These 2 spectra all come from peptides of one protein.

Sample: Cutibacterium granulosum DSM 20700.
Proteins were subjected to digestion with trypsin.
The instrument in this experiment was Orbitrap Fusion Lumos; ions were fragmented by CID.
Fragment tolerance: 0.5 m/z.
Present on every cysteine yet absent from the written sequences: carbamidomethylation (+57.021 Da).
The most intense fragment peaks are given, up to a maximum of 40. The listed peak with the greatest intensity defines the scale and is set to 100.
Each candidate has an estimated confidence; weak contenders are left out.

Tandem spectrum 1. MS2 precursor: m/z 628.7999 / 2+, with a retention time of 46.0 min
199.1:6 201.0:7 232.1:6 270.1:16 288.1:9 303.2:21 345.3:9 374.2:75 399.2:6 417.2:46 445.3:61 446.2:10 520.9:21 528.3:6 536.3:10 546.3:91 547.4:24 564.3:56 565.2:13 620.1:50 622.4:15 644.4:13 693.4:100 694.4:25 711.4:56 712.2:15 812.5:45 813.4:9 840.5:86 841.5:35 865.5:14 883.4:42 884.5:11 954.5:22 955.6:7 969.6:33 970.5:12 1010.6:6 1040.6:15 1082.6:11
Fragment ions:
y2 303.2
y3 374.2
y4 445.3
y5 546.3
y6 693.4
y7 840.5
y8 969.6
y9 1040.6
y9(2+) 520.9
b3 288.1
b4 417.2
b5 564.3
b6 711.4
b7 812.5
b8 883.4
b9 954.5
b10 1082.6
y5-H2O 528.3
b2-H2O 199.1
b3-H2O 270.1
b4-H2O 399.2
b8-H2O 865.5
a5 536.3
precursor-H2O(2+) 620.1
y4 M+1 446.2
y5 M+1 547.4
b5 M+1 565.2
y6 M+1 694.4
b6 M+1 712.2
b7 M+1 813.4
y7 M+1 841.5
b8 M+1 884.5
b9 M+1 955.6
y8 M+1 970.5
Call: DTAEFFTAAQR
Confidence: firm, 99%
Other candidates: none

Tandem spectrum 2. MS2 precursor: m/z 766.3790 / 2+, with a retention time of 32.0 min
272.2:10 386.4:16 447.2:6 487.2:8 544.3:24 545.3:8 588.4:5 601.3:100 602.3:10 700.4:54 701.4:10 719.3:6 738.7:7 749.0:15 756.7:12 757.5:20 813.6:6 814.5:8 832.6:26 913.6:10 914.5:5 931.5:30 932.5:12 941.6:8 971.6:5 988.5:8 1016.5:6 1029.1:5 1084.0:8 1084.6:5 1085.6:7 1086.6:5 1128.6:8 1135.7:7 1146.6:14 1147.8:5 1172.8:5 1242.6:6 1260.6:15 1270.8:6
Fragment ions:
y2 272.2
y3 386.4
y4 487.2
y5 544.3
y6 601.3
y7 700.4
y8 813.6
y9 941.6
y11 1085.6
y12 1172.8
b4 447.2
b7 719.3
b8 832.6
b9 931.5
b10 988.5
b12 1146.6
b13 1260.6
y13-NH3 1270.8
b8-H2O 814.5
b9-H2O 913.6
b10-NH3 971.6
b12-H2O 1128.6
b13-H2O 1242.6
precursor-H2O(2+) 757.5
y5 M+1 545.3
y6 M+1 602.3
b9 M+1 932.5
y11 M+1 1086.6
b12 M+1 1147.8
Call: MIDSGSQIVGGTNPR
Confidence: firm, 99%
Other candidates: none

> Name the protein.
Succinate--CoA ligase [ADP-forming] subunit alpha (sucD, U1EX27).

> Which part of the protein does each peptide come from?
MIDSGSQIVGGTNPR (28-42), DTAEFFTAAQR (109-119).

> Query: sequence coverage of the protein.
Coverage = 26/297 residues = 9%.